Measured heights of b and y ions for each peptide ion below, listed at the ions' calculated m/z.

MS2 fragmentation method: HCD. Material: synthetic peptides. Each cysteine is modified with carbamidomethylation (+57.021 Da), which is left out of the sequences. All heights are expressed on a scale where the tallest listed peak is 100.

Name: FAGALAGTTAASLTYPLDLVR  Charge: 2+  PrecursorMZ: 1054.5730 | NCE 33
175.1190 26 y1
219.1128 16 b2
276.1343 42 b3
347.1714 42 b4
387.2714 54 y3
460.2554 17 b5
502.2984 6 y4
531.2925 14 b6
588.3140 7 b7
712.4352 78 y6
875.4985 39 y7
976.5462 59 y8
1089.6302 34 y9
1176.6624 72 y10
1247.6995 73 y11
1318.7366 53 y12
1419.7842 66 y13
1520.8319 33 y14
1577.8534 100 y15
1648.8905 66 y16
1761.9745 9 y17

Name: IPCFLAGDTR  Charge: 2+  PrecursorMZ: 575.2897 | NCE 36
175.1190 4 y1
211.1441 8 b2
276.1666 92 y2
371.1747 9 b3
391.1936 1 y3
448.2150 14 y4
470.2213 7 y8++
518.2432 14 b4
518.7477 100 y9++
519.2521 67 y5
631.3272 3 b5
632.3362 34 y6
702.3643 2 b6
779.4046 57 y7
874.4128 6 b8
939.4353 53 y8
1036.4880 16 y9

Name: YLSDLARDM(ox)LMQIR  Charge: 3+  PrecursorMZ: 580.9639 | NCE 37
175.1190 40 y1
277.1547 22 b2
416.2616 4 y3
547.3021 5 y4
575.2970 15 y9++
631.8391 37 y10++
689.3525 14 y11++
732.8685 100 y12++
789.4105 29 y13++

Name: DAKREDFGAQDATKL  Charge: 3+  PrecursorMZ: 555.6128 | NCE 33
132.1019 31 y1
187.0713 31 b2
216.6445 1 y4++
236.1373 4 b4++
260.1969 100 y2
274.1579 1 y5++
300.6586 26 b5++
315.1663 1 b3
338.1872 12 y6++
358.1721 79 b6++
361.2445 29 y3
373.7058 3 y7++
402.2165 1 y8++
431.7063 14 b7++
432.2816 28 y4
460.2170 14 b8++
471.2674 4 b4
475.7507 2 y9++
495.7356 29 b9++
547.3086 39 y5
559.7649 36 b10++
597.7855 1 y11++
600.3100 11 b5
617.2784 77 b11++
652.7969 18 b12++
675.3672 14 y6
675.8361 4 y12++
703.3207 11 b13++
715.3369 23 b6
739.8835 11 y13++
746.4043 7 y7
767.3682 4 b14++
775.4021 1 y14++
803.4258 13 y8
862.4053 9 b7
919.4268 13 b8
950.4942 5 y9
990.4639 20 b9
1118.5225 3 b10